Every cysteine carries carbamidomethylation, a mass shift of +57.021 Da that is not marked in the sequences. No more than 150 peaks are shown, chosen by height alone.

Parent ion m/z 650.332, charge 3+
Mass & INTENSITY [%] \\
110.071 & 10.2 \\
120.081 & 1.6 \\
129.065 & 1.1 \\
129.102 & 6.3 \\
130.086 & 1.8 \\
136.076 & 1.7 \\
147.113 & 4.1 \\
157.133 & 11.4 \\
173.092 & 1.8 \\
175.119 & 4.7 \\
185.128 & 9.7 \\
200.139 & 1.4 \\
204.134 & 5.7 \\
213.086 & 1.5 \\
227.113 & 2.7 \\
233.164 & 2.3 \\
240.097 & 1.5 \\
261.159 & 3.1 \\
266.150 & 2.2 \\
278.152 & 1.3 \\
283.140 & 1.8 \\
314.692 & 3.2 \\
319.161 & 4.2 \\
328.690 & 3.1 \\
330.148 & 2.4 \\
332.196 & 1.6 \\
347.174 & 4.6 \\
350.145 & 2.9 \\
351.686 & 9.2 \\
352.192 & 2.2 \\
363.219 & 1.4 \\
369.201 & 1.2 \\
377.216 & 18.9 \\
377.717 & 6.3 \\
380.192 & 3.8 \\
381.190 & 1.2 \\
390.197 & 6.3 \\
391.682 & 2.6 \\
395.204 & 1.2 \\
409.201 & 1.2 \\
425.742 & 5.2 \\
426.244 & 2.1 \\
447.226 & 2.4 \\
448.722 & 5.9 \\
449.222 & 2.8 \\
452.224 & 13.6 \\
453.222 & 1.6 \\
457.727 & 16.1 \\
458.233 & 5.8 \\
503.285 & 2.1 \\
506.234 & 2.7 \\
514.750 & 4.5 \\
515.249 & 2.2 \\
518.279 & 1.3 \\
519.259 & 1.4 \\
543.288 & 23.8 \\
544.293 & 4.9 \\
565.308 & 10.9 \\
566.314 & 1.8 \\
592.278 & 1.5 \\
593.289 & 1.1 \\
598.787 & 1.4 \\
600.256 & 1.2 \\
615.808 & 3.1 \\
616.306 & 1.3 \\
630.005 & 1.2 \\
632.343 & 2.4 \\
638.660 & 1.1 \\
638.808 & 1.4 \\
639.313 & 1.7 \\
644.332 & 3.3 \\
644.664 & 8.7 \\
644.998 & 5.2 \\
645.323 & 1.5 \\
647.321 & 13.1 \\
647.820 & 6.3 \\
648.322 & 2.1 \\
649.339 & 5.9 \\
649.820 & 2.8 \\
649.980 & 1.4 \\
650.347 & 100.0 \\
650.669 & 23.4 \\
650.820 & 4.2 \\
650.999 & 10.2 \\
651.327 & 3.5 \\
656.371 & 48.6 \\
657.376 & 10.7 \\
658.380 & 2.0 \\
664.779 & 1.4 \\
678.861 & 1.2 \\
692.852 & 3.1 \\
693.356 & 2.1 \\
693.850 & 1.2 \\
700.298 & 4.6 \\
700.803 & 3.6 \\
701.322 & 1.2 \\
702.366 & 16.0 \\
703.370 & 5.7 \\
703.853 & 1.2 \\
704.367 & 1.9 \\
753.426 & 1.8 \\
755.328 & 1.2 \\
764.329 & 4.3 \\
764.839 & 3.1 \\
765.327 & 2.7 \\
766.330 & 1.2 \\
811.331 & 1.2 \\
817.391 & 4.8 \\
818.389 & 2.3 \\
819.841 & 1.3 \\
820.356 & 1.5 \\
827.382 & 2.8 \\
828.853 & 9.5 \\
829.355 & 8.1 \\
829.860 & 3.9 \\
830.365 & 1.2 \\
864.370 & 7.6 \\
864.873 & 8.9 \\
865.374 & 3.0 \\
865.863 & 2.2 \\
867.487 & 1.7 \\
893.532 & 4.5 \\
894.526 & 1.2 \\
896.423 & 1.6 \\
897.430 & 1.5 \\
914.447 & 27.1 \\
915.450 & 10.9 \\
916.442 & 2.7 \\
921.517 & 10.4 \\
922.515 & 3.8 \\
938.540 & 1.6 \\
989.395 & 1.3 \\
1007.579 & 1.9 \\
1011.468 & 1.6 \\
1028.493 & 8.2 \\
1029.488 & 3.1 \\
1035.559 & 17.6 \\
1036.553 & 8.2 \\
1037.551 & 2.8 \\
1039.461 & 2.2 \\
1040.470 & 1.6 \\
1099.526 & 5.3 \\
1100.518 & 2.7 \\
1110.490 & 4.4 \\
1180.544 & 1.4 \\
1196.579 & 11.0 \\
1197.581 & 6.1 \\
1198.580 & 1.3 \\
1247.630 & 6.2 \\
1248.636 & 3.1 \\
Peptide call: SRIADLPPANPDHIGGYR (90%)
Monoisotopic mass: 1947.9915 Da
Neutral mass: 1947.974 Da
Order taken from the database: S1-D5, G16-Y17
Fragment annotation:
656.37  b6
914.45  y8
543.29  b5
377.22  b7++
1035.56  b10
457.73  y8++
702.37  y6
452.22  y4
647.32  y12++
157.13  IA-CO internal
1196.58  y11
565.31  y5
915.45  y8 iso1
657.38  b6 iso1
921.52  b9
110.07  imm H
185.13  IA internal
351.69  y6++
644.66  precursor-NH3+++
1028.49  y9
377.72  b7++ iso1
647.82  y12++ iso1
1247.63  b12
1197.58  y11 iso1
448.72  y8-H2O++
458.23  y8++ iso1
703.37  y6 iso1
1099.53  y10
645.00  precursor-NH3+++ iso1
425.74  b8++
544.29  b5 iso1
817.39  y7
175.12  y1
514.75  y9++
922.52  b9 iso1
380.19  PPAN internal
644.33  precursor-H2O+++
615.81  b12-NH3++
1248.64  b12 iso1
1029.49  y9 iso1
692.85  b13++
328.69  b6++
350.15  PDH internal
449.22  y8-H2O++ iso1
506.23  y9-NH3++
227.11  b2-NH3
818.39  y7 iso1
266.15  PPA internal
515.25  y9++ iso1
648.32  y12++ iso2
693.36  b13++ iso1
426.24  b8++ iso1
658.38  b6 iso2
283.14  PAN internal
753.43  b7
566.31  y5 iso1
136.08  imm Y
639.31  y12-NH3++ iso1
1011.47  y9-NH3
213.09  PD internal
598.79  y11++
638.81  y12-NH3++
616.31  b12-NH3++ iso1
518.28  b10++
1198.58  y11 iso2
703.85  y13++
409.20  y7++
395.20  y3

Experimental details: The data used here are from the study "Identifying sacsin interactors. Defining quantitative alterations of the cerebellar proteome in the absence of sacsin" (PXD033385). Organisms in this study: Homo sapiens and Mus musculus. Recorded for this sample: strain: C57BL/6; material: cerebellum; genotype: Sacs knockout; extract: whole tissue lysate (8 M urea); method: Orbitrap Exploris 480. Enzyme: trypsin. Fragmentation: HCD.